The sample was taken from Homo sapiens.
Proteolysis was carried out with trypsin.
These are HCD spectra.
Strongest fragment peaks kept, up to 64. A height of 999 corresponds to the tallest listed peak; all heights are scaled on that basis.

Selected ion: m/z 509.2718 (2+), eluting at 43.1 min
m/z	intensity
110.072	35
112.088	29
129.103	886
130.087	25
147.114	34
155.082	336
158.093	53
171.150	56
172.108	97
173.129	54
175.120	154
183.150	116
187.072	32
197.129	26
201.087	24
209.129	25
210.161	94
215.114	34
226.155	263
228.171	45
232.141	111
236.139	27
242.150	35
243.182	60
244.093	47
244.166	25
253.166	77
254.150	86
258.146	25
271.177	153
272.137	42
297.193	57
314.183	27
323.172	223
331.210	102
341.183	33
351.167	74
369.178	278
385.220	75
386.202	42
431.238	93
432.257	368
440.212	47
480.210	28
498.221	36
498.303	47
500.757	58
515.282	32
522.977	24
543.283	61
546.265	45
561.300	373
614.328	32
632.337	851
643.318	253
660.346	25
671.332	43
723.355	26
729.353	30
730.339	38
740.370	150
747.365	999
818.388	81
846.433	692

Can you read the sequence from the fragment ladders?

With a charge of 2+, the precursor at m/z 509.2718 amounts to 1016.529 Da as a neutral molecule.

Reading from the C-terminal end, the y series starts at water plus a proton (19.018):
y1 175.120: +156.102 = R
y2 232.141: +57.021 = G
y3 331.210: +99.069 = V
y4 432.257: +101.047 = T
y5 561.300: +129.043 = E
y6 632.337: +71.037 = A
y7 747.365: +115.028 = D
y8 846.433: +99.068 = V
MH+ minus the last y ion: 171.10 = K with the terminal +43.01

Beginning at a proton (1.007), read the b ions from the N-terminus:
b1 172.108: +171.101 = K with the terminal +43.01
b2 271.177: +99.069 = V
b3 386.202: +115.025 = D

The match is [+43.0058]-KVDAETVGR (calculated mass 1016.525 Da).

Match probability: 0.99
Peak labels: 747.365 -> y7; 632.337 -> y6; 846.433 -> y8; 561.300 -> y5; 432.257 -> y4; 369.178 -> b3-NH3; 175.120 -> y1; 271.177 -> b2; 232.141 -> y2; 331.210 -> y3; 172.108 -> b1; 254.150 -> b2-NH3; 253.166 -> b2-H2O; 243.182 -> a2; 500.757 -> p-NH3++; 158.093 -> y1-NH3; 440.212 -> b4-NH3; 386.202 -> b3; 730.339 -> y7-NH3; 215.114 -> y2-NH3; 614.328 -> y6-H2O; 187.072 -> internal DA; 729.353 -> y7-H2O; 112.088 -> R-NH3 immonium; 314.183 -> y3-NH3; 258.146 -> internal TVG; 201.087 -> internal AE